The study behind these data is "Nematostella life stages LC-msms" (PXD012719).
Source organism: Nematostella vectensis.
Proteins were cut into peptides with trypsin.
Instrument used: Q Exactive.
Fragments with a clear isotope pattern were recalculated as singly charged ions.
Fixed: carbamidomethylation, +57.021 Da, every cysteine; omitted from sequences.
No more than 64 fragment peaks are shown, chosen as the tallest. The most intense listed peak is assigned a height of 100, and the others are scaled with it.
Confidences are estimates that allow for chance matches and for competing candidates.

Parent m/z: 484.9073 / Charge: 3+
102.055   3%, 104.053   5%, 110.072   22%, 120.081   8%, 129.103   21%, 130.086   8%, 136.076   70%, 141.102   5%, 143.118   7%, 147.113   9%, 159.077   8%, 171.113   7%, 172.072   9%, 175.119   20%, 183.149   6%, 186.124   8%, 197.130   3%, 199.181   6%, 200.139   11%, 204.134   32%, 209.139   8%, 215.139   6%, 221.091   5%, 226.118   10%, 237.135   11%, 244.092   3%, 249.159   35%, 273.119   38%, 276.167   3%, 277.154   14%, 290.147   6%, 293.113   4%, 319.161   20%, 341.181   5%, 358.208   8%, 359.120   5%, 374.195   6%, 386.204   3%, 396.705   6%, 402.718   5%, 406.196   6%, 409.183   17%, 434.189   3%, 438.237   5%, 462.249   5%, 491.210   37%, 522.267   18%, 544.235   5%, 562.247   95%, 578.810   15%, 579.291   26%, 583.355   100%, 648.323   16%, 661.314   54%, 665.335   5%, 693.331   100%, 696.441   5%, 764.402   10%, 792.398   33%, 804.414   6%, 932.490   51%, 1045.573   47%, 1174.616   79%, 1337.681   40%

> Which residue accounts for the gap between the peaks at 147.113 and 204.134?
The difference is 57.021, which corresponds to glycine (G), residue mass 57.021.

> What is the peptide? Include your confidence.
HVGDLGNVVAGDDGK
P(correct): 0.99
Next best: none in contention

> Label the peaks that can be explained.
y1 (147.113), y2 (204.134), y3 (319.161), y4 (434.189), y5 (491.210), y6 (562.247), y7 (661.314), y13+++ (406.196), b2 (237.135), b4 (409.183), b5 (522.267), b6 (579.291), b6++ (290.147), b7 (693.331), b8 (792.398), b8++ (396.705), y1-H2O (129.103), y1-NH3 (130.086), y2-H2O (186.124), y6-H2O (544.235), a2 (209.139), a7 (665.335), a8 (764.402), internal LG-CO (143.118), internal LG (171.113), internal GN (172.072), internal AGD (244.092), internal AGDD (359.120), immonium H (110.072)